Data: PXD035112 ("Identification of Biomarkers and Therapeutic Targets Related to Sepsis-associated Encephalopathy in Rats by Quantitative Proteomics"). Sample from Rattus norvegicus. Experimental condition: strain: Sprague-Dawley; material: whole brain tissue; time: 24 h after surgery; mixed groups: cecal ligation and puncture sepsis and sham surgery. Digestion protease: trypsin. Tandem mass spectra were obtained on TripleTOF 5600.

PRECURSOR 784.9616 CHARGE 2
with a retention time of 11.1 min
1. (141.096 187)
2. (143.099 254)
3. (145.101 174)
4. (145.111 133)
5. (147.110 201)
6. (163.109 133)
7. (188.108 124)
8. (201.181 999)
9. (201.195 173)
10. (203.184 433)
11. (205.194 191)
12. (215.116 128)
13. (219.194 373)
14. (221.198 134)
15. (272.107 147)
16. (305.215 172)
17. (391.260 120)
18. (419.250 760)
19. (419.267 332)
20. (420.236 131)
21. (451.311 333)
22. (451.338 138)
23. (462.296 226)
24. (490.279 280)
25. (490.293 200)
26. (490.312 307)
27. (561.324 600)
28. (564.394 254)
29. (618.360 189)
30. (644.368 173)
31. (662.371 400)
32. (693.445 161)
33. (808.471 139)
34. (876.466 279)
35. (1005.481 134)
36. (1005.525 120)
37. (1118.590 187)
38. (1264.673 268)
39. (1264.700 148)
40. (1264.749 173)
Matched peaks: 391.260 a1, 419.250 b1, 451.311 y1, 462.296 a2, 490.293 b2, 561.324 b3, 564.394 y2, 644.368 b4-H2O, 662.371 b4, 693.445 y3, 808.471 y4, 876.466 b6, 1005.525 b7, 1118.590 b8
Matches:
1. [iTRAQ8plex]-NAATVDELK[iTRAQ8plex] | high
Chemical formula: C54[13C]14H117N17[15N]2O22; Theoretical neutral mass: 1567.9031 Da; Taxon: Rattus norvegicus